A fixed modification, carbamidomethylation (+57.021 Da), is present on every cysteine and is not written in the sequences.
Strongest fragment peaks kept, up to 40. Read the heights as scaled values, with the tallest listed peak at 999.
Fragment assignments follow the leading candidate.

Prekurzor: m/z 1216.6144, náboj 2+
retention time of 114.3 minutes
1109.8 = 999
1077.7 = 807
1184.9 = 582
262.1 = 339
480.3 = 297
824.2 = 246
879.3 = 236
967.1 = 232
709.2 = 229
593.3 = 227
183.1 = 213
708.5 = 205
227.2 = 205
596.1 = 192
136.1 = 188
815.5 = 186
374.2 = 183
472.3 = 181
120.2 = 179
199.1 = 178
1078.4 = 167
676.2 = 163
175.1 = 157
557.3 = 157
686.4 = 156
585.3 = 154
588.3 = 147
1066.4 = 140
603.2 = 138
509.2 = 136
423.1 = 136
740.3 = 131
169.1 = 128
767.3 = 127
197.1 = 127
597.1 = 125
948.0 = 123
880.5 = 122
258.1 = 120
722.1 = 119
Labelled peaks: imm. F = 120.2; imm. Y = 136.1; b2-H2O = 197.1; y2-H2O = 258.1; y3 = 423.1; y4 = 480.3; b5 = 588.3; y5 = 593.3; y6 = 740.3; y18²⁺ = 1109.8
Sequence: VDPYLRPLYDALFEM(+15.99)LGFEK
Estimated confidence: strong
Mods: oxidation on M15
Molecular formula: C115H170N24O32S
Theoretical neutral mass: 2431.2134 Da
Precursor error: +0.4 ppm
Matched intensity: 29%

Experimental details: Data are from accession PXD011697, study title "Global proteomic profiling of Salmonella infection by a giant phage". The sample was obtained from Salmonella phage SPN3US. Conditions of this sample: material: cells; medium: M9CA medium with glucose. The digestion used trypsin. Instrument of acquisition: Orbitrap Fusion Lumos. Fragments were measured at unit resolution, so match them within 0.5 m/z.